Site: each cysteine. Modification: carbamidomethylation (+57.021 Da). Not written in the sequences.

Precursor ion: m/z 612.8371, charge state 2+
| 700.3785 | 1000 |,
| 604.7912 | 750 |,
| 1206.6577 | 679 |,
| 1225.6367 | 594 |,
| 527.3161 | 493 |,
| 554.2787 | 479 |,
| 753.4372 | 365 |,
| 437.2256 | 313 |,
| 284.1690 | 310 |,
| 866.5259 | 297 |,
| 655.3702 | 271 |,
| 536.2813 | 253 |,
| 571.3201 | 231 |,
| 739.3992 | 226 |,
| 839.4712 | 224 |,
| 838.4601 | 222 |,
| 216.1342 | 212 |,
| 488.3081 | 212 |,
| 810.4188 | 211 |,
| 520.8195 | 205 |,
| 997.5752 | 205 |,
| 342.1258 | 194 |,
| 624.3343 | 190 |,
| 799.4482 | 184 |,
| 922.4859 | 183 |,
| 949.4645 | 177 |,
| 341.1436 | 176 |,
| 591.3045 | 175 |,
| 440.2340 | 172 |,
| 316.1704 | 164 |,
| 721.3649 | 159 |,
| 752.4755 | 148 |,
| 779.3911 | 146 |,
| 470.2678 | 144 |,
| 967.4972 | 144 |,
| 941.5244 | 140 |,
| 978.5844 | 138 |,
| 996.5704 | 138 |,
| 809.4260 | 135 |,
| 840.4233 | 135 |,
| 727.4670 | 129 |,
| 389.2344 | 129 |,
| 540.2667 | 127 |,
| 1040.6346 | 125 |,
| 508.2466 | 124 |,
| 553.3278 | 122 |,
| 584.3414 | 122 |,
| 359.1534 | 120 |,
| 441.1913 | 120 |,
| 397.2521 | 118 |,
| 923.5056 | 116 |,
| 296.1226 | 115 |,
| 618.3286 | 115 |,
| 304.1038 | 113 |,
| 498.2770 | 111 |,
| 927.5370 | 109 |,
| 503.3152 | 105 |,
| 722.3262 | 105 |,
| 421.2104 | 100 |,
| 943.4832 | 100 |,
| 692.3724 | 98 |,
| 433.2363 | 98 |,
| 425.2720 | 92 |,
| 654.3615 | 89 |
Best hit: QTELVAWLHK, 99%
Modifications: none | Formula: C57H89N15O15 | Precursor error: -5.4 ppm | Intensity explained: 23% | Protein: E3 ubiquitin-protein ligase RNF213 (Rnf213, E9Q555) | Residues: 1387-1396 | Species: Mus musculus
Labelled peaks: 284.1690 [y2] | 341.1436 [b3-H2O] | 342.1258 [b3-NH3] | 359.1534 [b3] | 397.2521 [y3] | 437.2256 [internal WLH] | 498.2770 [y8++] | 554.2787 [b5-NH3] | 624.3343 [b6-H2O] | 654.3615 [y5] | 753.4372 [y6] | 810.4188 [b7-H2O] | 866.5259 [y7] | 923.5056 [b8-H2O]

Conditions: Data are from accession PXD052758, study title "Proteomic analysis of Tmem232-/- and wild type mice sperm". This sample is of Mus musculus origin. Proteins were cut into peptides with trypsin. Spectrometer: timsTOF Pro. Multiply charged fragments may be listed at their singly charged m/z, since the data were charge-deconvoluted.